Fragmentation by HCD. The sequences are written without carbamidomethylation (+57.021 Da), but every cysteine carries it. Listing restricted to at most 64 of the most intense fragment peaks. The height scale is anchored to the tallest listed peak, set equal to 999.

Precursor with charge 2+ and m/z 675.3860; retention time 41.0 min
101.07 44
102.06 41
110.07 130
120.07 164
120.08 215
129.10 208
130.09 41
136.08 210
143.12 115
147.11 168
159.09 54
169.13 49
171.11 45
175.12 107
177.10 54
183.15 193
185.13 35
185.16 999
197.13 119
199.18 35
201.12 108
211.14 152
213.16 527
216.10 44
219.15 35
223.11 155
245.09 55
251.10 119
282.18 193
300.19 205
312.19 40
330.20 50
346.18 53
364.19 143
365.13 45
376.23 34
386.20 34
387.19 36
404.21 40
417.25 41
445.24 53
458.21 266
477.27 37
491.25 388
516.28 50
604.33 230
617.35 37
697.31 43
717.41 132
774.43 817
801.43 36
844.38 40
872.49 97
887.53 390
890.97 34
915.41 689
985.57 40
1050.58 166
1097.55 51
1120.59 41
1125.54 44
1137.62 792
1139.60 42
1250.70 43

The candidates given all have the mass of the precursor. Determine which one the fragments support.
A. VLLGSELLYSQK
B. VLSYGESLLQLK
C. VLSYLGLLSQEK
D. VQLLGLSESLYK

VLSYLGLLSQEK, labeled C. Matched b and y ions per candidate: 5 for A, 7 for B, 12 for C and 2 for D.

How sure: 99%
Peak identities: 101.07 [imm(Q)], 102.06 [imm(E)], 129.10 [y1-18], 130.09 [y1-17], 136.08 [imm(Y)], 143.12 [int(LG-28)], 147.11 [y1], 171.11 [int(LG)], 185.16 [a2], 201.12 [int(LS)], 213.16 [b2], 216.10 [int(SQ)], 223.11 [int(SY-28)], 251.10 [int(SY)], 282.18 [b3-18], 300.19 [b3], 346.18 [int(LSY-18)], 364.19 [int(LSY)], 386.20 [y3-18], 404.21 [y3], 445.24 [b4-18], 477.27 [int(LSYL)], 491.25 [y4], 604.33 [y5], 717.41 [y6], 774.43 [y7], 887.53 [y8], 1050.58 [y9], 1120.59 [y10-17], 1137.62 [y10], 1250.70 [y11]